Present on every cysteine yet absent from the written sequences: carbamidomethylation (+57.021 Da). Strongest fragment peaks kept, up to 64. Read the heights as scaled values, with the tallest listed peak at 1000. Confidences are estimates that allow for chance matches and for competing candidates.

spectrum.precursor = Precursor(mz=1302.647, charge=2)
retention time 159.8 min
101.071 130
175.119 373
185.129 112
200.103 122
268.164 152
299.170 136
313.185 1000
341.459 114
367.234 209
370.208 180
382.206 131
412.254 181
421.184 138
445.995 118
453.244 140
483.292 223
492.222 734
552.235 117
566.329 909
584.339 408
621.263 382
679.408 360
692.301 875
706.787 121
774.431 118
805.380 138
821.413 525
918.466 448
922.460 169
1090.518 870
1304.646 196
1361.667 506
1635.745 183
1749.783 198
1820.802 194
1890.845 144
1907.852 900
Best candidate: IAQVATISANSDETIGDLIAEAMDR [99%]
Chemical formula: C108H182N30O42S | Matched intensity: 80% | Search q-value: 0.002 | Observed mass: 2603.279 Da
Fragment assignments: 101.071 = Q immonium | 175.119 = y1 | 185.129 = b2 | 200.103 = internal AQ | 299.170 = internal AQV | 313.185 = b3 | 370.208 = internal AQVA | 412.254 = b4 | 421.184 = y3 | 483.292 = b5 | 492.222 = y4 | 566.329 = b6-H2O | 584.339 = b6 | 621.263 = y5 | 679.408 = b7-H2O | 692.301 = y6 | 805.380 = y7 | 918.466 = y8 | 1090.518 = y10 | 1304.646 = y12 | 1635.745 = y15 | 1749.783 = y16 | 1820.802 = y17 | 1890.845 = y18-NH3 | 1907.852 = y18

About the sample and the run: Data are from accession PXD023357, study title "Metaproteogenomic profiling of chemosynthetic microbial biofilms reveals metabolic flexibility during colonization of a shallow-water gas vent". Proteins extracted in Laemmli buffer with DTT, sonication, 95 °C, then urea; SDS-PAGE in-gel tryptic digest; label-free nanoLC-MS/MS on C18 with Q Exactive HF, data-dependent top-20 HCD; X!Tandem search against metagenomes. Sample details: organism: microbial mat metagenome (Epsilon- and Gammaproteobacteria); material: filamentous microbial biofilm; setting: shallow-water marine gas vent, about 3 m depth; extract: total protein, Laemmli buffer and urea, in-gel trypsin digest; method: label-free nanoLC-MS/MS, C18, Q Exactive HF, data-dependent acquisition. The sample was digested using trypsin.